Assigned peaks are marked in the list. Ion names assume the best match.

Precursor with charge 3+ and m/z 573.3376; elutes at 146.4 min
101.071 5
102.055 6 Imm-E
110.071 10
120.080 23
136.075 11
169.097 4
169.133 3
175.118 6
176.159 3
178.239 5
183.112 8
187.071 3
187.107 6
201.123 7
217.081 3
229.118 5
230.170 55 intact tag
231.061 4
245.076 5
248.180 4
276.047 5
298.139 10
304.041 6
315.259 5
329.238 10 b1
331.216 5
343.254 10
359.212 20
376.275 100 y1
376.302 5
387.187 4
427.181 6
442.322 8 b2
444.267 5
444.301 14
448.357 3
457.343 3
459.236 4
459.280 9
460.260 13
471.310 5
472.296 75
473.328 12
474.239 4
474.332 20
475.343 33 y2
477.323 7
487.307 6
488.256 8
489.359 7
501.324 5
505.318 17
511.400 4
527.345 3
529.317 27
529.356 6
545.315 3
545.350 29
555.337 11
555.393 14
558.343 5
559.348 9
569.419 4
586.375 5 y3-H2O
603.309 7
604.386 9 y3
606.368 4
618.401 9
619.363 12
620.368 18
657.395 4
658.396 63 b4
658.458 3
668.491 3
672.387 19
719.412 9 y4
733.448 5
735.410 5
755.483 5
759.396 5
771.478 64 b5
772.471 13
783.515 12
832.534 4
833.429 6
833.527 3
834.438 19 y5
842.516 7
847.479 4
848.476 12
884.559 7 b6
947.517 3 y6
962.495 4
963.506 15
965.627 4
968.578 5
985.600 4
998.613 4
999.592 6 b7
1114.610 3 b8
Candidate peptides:
1) (+229.16)-VLTDLIDDEVK(+229.16), high
Modifications: a TMT 6/10/11-plex tag on the N-terminus and a TMT 6/10/11-plex tag on K11
Calculated mass: 1716.9915 Da
Precursor error: -0.3 ppm
Explained intensity: 36%
Bond coverage: 9 of 10
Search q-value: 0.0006
Species: Felis catus
Stretches of unproven order: T3-D4

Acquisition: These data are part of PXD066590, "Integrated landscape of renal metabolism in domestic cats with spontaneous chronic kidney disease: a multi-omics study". Sample: Felis catus. The protease here was trypsin. Mass spectrometer: Orbitrap Fusion Lumos.